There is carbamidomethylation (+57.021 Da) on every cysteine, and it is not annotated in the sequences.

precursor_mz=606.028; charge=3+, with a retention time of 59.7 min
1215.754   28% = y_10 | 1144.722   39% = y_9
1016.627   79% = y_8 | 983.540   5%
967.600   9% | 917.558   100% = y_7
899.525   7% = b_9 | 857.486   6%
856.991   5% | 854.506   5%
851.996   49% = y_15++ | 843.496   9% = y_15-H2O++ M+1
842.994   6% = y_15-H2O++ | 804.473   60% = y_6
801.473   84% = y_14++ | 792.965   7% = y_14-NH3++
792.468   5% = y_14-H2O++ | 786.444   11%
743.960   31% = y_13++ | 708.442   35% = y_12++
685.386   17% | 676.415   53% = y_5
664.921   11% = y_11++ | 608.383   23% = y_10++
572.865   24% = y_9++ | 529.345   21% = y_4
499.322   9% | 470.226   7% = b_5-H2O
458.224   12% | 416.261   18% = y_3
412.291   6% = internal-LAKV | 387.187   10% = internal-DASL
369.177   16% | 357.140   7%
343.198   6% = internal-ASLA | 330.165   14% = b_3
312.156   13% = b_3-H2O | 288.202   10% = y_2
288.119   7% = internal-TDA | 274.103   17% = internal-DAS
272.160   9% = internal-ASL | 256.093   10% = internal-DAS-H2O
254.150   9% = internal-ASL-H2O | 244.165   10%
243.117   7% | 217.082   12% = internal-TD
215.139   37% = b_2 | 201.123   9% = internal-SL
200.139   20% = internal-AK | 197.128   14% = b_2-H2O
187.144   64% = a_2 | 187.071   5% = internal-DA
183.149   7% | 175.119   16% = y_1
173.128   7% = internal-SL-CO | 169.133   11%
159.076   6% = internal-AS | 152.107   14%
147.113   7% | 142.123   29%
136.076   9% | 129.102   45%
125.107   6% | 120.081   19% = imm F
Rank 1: LTDASLAKVLQFLQLR
Assignment confidence: almost certain
Modifications: none; Formula: C83H142N22O23; Calculated monoisotopic mass: 1815.0618 Da; Explained intensity: 81%; Bond coverage: 15 of 15; Measured neutral mass: 1815.062 Da

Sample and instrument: Conditions of this sample: run type: standard. Fragmentation: HCD. Material: synthetic peptides.